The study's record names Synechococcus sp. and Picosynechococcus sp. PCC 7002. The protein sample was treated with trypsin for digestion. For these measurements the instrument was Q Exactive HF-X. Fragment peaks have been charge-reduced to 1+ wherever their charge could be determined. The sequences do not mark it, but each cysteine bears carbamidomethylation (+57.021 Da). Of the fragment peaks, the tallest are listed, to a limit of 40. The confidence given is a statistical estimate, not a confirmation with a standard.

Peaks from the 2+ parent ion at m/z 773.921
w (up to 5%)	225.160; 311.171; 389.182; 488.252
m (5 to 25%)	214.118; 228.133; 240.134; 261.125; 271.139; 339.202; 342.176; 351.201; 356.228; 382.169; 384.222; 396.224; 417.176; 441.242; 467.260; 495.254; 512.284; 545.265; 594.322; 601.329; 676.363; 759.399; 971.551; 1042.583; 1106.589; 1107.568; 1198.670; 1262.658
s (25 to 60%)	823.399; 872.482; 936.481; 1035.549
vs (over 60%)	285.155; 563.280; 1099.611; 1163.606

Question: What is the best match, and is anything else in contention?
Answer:
  GLNVGAVLM(+15.99)LPDGFK, 99%

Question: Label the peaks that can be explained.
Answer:
214.12 int. NV
228.13 int. LN
261.13 int. LM(+15.99)
271.14 int. NVG
285.16 b3+
342.18 int. NVGA
351.20 y3+
356.23 a4+
384.22 b4+
417.18 int. PDGF
441.24 b5+
495.25 b6-NH3+
512.28 b6+
545.27 y5-H2O+
563.28 y5+
594.32 b7-NH3+
676.36 y6+
759.40 y7-CH4SO+
823.40 y7+
872.48 y8-CH4SO+
936.48 y8+
971.55 y9-CH4SO+
1035.55 y9+
1042.58 y10-CH4SO+
1099.61 y11-CH4SO+
1106.59 y10+
1163.61 y11+
1198.67 y12-CH4SO+

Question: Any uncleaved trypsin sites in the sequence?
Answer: Zero missed sites.

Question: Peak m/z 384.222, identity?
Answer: That's b4+ at m/z 384.222, in other words the first 4 residues (GLNV), charge 1+.

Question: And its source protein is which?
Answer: Cytochrome f (petA, P26293, Picosynechococcus sp.), residues 109 to 123.